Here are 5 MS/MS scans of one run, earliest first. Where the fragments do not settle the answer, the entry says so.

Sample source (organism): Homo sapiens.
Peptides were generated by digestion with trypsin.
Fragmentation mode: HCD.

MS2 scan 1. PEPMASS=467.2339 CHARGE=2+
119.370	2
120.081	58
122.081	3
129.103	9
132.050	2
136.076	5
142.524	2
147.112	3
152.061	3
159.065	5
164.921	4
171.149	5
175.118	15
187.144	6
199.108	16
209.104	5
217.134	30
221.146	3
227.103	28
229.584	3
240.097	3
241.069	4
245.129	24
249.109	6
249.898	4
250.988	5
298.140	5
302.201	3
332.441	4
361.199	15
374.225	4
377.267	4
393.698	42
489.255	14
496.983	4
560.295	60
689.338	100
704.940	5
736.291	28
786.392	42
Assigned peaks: 120.081 imm F | 175.118 y1 | 199.108 int. PE-CO | 217.134 a2 | 227.103 int. PE | 245.129 b2 | 298.140 int. PEA | 361.199 y2 | 393.698 y6^2 | 489.255 y3 | 560.295 y4 | 689.338 y5 | 786.392 y6
Candidates, best first:
1. FPEAQWR (prob. 99%)

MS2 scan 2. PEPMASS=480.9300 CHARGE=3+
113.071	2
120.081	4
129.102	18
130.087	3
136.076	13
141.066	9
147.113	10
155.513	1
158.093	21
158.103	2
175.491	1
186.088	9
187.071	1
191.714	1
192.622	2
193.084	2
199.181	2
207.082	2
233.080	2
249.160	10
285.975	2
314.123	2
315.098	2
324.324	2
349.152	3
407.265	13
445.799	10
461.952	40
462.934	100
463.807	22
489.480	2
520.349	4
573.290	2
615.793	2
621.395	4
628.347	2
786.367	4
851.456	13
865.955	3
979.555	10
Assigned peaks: 120.081 imm F | 129.102 y1-H2O | 130.087 y1-NH3 | 136.076 imm Y | 147.113 y1 | 158.093 a2 | 186.088 b2 | 349.152 b3 | 407.265 y3 | 520.349 y4 | 621.395 y5 | 628.347 y10^2 | 851.456 y7 | 979.555 y8
Candidates, best first:
1. NAYIKDDTLFLK (prob. 99%)

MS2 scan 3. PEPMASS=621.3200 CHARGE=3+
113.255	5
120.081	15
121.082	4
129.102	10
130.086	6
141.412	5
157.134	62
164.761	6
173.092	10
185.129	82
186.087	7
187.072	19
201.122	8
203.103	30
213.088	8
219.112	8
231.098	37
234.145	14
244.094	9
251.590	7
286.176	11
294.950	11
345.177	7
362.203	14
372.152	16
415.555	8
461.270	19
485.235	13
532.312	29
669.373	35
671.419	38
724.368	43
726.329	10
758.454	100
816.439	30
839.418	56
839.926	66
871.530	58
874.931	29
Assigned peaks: 120.081 imm F | 129.102 y1-H2O | 130.086 y1-NH3 | 157.134 a2 | 173.092 y3-NH3^2 | 185.129 b2 | 203.103 int. TE-CO | 213.088 int. TE-H2O | 231.098 int. TE | 234.145 y2 | 244.094 int. N(+0.98)Q | 286.176 b3 | 345.177 y3-NH3 | 362.203 y3 | 461.270 y4 | 485.235 int. N(+0.98)QLQ | 532.312 y5 | 669.373 y6 | 724.368 y12^2 | 816.439 y7 | 839.418 y14^2 | 839.926 y14^2+i | 874.931 y15^2
Candidates, best first:
1. IATEFN(+0.98)QLQFHAVQSK (prob. 45%)
2. IATEFNQ(+0.98)LQFHAVQSK (prob. 30%)
3. IATEFNQLQ(+0.98)FHAVQSK (prob. 25%)
The fragments leave the site open.

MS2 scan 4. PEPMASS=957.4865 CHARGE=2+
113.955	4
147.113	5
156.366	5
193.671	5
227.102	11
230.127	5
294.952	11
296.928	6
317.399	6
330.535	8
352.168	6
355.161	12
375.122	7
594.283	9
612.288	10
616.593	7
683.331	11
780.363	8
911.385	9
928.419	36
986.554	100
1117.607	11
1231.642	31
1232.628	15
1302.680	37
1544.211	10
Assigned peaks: 147.113 y1 | 227.102 b2 | 355.161 b3 | 594.283 b6-H2O | 612.288 b6 | 683.331 b7 | 780.363 b8-NH3 | 911.385 b9-NH3 | 928.419 b9 | 986.554 y9 | 1117.607 y10 | 1231.642 y11 | 1302.680 y12
Candidates, best first:
1. PEQGSLANMPNLDSVTLK (prob. 90%)

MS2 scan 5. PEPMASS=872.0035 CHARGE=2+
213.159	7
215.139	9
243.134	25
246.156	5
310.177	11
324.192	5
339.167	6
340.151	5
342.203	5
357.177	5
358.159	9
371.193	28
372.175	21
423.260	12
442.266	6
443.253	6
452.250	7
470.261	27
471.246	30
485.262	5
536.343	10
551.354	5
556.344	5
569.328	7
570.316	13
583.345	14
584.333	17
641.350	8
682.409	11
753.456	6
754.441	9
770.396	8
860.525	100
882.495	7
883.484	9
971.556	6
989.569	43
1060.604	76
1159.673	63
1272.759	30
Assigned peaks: 213.159 int. VI | 215.139 a2 | 243.134 b2 | 310.177 y2 | 339.167 int. EQV-H2O | 357.177 int. EQV | 371.193 b3 | 423.260 y3 | 442.266 a4 | 452.250 b4-H2O | 470.261 b4 | 536.343 y4 | 551.354 int. PGAVLL | 583.345 b5 | 682.409 b6 | 753.456 b7 | 860.525 y8 | 882.495 b8 | 971.556 y9-H2O | 989.569 y9 | 1060.604 y10 | 1159.673 y11 | 1272.759 y12
Candidates, best first:
1. IEQVIVAEPGAVLLYK at M+1 (prob. 85%)
2. something else (prob. 15%)